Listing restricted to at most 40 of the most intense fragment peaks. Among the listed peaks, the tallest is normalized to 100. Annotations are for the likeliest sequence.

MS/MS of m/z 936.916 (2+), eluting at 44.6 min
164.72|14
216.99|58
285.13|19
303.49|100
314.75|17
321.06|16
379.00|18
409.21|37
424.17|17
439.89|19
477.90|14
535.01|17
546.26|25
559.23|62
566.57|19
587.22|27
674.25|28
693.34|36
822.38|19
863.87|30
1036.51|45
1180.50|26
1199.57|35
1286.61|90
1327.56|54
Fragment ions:
- y3, 409.21
- y4, 546.26
- y5, 693.34
- y6, 822.38
- y8, 1036.51
- y9, 1199.57
- y10, 1286.61
- b5, 587.22
- b6, 674.25
- b10, 1180.50
- b11, 1327.56
- b14^2+, 863.87
- internal FH, 285.13
First choice: YDNGHSYTLEFHFDK (near certain)
Monoisotopic mass: 1871.8115 Da; Bond coverage: 8 of 14; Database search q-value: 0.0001; Protein: Nucleosome assembly protein NAP-1 (Nap1, Q24150); Protein's organism: Drosophila melanogaster

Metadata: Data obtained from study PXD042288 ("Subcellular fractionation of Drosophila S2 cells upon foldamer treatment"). The sample was taken from Drosophila melanogaster. Recorded for this sample: material: cultured cells; medium: Schneider's Drosophila medium; time: 48 h. Proteins were subjected to digestion with trypsin. Instrument and fragmentation method: Q Exactive HF, HCD.